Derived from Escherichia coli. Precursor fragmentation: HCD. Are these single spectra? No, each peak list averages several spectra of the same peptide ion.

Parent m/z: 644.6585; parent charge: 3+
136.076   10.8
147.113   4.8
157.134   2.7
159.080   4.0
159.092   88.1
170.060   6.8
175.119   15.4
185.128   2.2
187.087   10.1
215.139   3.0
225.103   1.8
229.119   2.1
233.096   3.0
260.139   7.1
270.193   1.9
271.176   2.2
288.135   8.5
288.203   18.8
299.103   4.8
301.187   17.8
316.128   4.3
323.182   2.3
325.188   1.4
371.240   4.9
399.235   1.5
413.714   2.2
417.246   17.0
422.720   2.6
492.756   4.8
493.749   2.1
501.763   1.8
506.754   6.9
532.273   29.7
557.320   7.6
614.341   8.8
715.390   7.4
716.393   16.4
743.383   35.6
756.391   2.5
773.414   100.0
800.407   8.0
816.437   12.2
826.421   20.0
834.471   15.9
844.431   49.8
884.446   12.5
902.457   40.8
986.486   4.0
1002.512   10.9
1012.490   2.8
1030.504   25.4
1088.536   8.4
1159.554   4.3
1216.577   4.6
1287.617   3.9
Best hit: RLTWGETWEGALDEIR (confident, 99%)
Modified residues: none
Formula: C86H130N24O27
Theoretical neutral mass: 1930.9537 Da
Matched intensity: 85%
From protein: Uncharacterized protein YgeY (ygeY, P65807)
Position in protein: 265-280
Taxon: Escherichia coli
Identified fragments:
136.076   10.8 unknown
147.113   4.8 unknown
157.134   2.7 AL-CO internal
159.080   4.0 unknown
159.092   88.1 immonium W
170.060   6.8 unknown
175.119   15.4 y1
185.128   2.2 AL internal
187.087   10.1 unknown
215.139   3.0 LT internal
225.103   1.8 unknown
229.119   2.1 LD internal
233.096   3.0 unknown
260.139   7.1 TW-CO internal
270.193   1.9 b2
271.176   2.2 y2-NH3
288.135   8.5 TW internal
288.203   18.8 y2
299.103   4.8 unknown
301.187   17.8 unknown
316.128   4.3 WE internal
323.182   2.3 y5 2+
325.188   1.4 unknown
371.240   4.9 b3
399.235   1.5 y3-H2O
413.714   2.2 b7-H2O 2+
417.246   17.0 y3
422.720   2.6 b7 2+
492.756   4.8 unknown
493.749   2.1 unknown
501.763   1.8 unknown
506.754   6.9 b8-H2O 2+
532.273   29.7 y4
557.320   7.6 b4
614.341   8.8 b5
715.390   7.4 a6
716.393   16.4 y6
743.383   35.6 b6
756.391   2.5 y7-NH3
773.414   100.0 y7
800.407   8.0 unknown
816.437   12.2 a7
826.421   20.0 b7-H2O
834.471   15.9 unknown
844.431   49.8 b7
884.446   12.5 y8-H2O
902.457   40.8 y8
986.486   4.0 unknown
1002.512   10.9 a8
1012.490   2.8 unknown
1030.504   25.4 b8
1088.536   8.4 y9
1159.554   4.3 b9
1216.577   4.6 b10
1287.617   3.9 b11